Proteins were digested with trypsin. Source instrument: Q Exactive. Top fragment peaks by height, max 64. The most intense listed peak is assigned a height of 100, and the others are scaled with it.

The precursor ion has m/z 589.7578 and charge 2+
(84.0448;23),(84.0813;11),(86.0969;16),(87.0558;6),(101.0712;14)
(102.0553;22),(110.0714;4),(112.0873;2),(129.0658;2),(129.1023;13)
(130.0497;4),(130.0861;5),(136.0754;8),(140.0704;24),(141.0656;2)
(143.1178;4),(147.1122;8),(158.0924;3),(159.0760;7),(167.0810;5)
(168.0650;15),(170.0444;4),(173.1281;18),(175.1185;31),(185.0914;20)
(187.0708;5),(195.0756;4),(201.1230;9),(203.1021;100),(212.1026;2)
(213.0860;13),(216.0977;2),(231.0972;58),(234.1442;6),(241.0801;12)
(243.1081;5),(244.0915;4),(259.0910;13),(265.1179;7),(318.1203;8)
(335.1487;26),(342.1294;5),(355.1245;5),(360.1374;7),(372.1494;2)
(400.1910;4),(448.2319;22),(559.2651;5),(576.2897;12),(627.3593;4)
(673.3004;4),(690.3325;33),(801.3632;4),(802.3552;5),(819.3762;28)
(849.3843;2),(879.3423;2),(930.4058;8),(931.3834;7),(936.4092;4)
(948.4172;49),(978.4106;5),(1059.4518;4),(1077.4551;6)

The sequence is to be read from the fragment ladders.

The neutral mass of the precursor (m/z 589.7578, 2+) is 1177.501 Da.

Here is the y series, read from the C-terminus and starting from water plus a proton (19.018):
y1 175.1185: +156.1007 = R
y2 335.1487: +160.0302 = C(+57.02)
y3 448.2319: +113.0832 = L/I
y4 576.2897: +128.0578 = Q
y5 690.3325: +114.0428 = N
y6 819.3762: +129.0437 = E
y7 948.4172: +129.0410 = E
y8 1077.4551: +129.0379 = E
MH+ minus the last y ion: 101.05 = T

b ions in order from the N-terminus, measured from a proton (1.007):
b2 231.0972: +230.0899 = maybe E + T, or M + V; order not shown
b3 360.1374: +129.0402 = E

This spectrum was matched to TEEENQLC(+57.02)R, which has a computed mass of 1177.503 Da. The steps do not tell L from I, so the letters chosen there are not shown by the ladders.

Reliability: firm, 99%
Ions assigned:
175.12 y1
335.15 y2
448.23 y3
576.29 y4
690.33 y5
819.38 y6
948.42 y7
1077.46 y8
231.10 b2
360.14 b3
158.09 y1-NH3
318.12 y2-NH3
559.27 y4-NH3
673.30 y5-NH3
801.36 y6-H2O
802.36 y6-NH3
930.41 y7-H2O
931.38 y7-NH3
1059.45 y8-H2O
213.09 b2-H2O
342.13 b3-H2O
203.10 a2
216.10 int(EN-CO)
241.08 int(EE-H2O)
243.11 int(NQ)
244.09 int(EN)
259.09 int(EE)
372.15 int(ENQ)
84.04 imm(E-H2O)
86.10 imm(L/I)
87.06 imm(N)
101.07 imm(Q)
102.06 imm(E)
112.09 imm(R-NH3)